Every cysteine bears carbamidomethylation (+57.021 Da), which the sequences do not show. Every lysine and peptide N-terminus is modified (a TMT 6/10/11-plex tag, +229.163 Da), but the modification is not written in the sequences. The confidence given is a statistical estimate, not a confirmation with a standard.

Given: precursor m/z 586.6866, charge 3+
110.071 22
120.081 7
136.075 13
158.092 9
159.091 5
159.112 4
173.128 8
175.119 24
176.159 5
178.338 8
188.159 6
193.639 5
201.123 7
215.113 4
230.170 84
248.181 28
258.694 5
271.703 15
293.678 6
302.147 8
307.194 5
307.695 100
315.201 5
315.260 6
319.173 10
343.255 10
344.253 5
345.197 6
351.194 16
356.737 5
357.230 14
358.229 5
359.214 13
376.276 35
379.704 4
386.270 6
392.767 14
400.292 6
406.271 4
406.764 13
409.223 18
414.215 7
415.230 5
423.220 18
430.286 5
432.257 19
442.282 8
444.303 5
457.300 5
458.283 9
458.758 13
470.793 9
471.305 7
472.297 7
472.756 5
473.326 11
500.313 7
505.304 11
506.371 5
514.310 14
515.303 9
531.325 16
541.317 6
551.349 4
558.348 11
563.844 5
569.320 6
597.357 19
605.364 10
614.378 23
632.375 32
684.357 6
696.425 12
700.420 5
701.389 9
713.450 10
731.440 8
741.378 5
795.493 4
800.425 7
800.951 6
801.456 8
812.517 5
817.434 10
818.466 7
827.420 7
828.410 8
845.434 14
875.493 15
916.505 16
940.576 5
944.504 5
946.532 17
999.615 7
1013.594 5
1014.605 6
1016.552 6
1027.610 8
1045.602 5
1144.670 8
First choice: RLDVVAGSVTVLSGR
Probability: 0.99
Other candidates: none
Theoretical neutral mass: 1757.0362 Da
Bond coverage: 12 of 14
From protein: EMILIN-1 (EMILIN1, Q9Y6C2)
Neutral mass: 1757.038 Da
Stretches of unproven order: L2-D3, S13-G14
Identified fragments: 158.09 y1-NH3, 173.13 int VT-CO, 175.12 y1, 193.64 b1++, 201.12 int VT, 215.11 y2-NH3, 230.17 tag ion, 302.15 y3-NH3, 307.70 b3++, 319.17 y3, 357.23 b4++, 386.27 b1, 406.76 b5++, 415.23 y4-NH3, 432.26 y4, 442.28 b6++, 470.79 b7++, 505.30 b8-H2O++, 514.31 b8++, 531.33 y5, 563.84 b9++, 597.36 b3-NH3, 605.36 b10-H2O++, 614.38 b3, 632.38 y6, 696.43 b4-NH3, 713.45 b4, 731.44 y7, 795.49 b5-NH3, 812.52 b5, 818.47 y8, 875.49 y9, 940.58 b7, 946.53 y10, 999.62 a8, 1027.61 b8, 1045.60 y11, 1144.67 y12

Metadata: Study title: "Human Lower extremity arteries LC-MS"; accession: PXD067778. Species: Homo sapiens. Lower extremity artery tissue from amputations; proteins digested and TMT6-labelled, pooled, analysed by LC-MS/MS on a TripleTOF 5600 with a 95 min gradient, two repeat injections. The sample: material: lower extremity artery. Peptides were produced with trypsin as the protease. The mass spectrometer used was TripleTOF 5600, with HCD as the fragmentation method.